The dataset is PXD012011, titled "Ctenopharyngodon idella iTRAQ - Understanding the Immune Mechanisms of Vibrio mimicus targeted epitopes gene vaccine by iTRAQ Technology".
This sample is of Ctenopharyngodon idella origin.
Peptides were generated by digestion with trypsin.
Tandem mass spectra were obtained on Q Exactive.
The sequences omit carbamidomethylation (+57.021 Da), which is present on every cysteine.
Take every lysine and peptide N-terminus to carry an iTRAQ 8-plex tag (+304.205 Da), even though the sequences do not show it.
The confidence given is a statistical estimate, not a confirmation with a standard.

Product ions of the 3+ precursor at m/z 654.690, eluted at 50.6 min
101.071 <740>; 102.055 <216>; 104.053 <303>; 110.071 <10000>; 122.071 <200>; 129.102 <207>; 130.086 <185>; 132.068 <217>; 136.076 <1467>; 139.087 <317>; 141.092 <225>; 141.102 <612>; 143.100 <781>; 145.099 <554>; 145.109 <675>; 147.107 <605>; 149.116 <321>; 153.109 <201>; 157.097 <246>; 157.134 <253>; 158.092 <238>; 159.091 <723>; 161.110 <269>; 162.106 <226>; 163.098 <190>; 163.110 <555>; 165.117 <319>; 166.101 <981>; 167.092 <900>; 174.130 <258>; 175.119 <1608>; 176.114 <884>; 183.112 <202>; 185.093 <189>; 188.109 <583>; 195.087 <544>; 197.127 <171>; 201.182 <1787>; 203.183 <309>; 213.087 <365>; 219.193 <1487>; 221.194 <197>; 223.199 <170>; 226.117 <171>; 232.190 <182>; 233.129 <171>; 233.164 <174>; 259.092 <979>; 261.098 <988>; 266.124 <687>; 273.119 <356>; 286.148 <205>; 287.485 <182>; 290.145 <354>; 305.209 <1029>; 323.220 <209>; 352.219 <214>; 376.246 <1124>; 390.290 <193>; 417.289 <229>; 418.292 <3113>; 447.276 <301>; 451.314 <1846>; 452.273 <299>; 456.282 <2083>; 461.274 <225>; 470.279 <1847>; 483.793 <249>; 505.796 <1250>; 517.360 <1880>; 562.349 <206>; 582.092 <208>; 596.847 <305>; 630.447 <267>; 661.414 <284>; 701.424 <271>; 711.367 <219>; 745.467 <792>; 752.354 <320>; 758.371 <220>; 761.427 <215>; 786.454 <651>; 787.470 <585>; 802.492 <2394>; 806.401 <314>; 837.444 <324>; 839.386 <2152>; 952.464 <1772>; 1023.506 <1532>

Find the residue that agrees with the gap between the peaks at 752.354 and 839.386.
The residue matching the gap of 87.032 is serine (S), residue mass 87.032.

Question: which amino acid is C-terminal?
D, aspartate.

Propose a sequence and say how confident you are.
LVIDGHAISVFSERD (prob. 0.99)

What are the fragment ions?
102.055 = immonium E, 110.071 = immonium H, 167.092 = int. GH-CO, 195.087 = int. GH, 266.124 = int. GHA, 273.119 = y2-NH3, 286.148 = int. ER, 290.145 = y2, 305.209 = tag ion, 418.292 = b1, 461.274 = b6-H2O²⁺, 470.279 = b6²⁺, 505.796 = b7²⁺, 517.360 = b2, 562.349 = b8²⁺, 596.847 = b9-H2O²⁺, 630.447 = b3, 745.467 = b4, 752.354 = y6, 802.492 = b5, 839.386 = y7, 952.464 = y8, 1023.506 = y9

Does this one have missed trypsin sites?
Yes; the enzyme missed 1, after R14.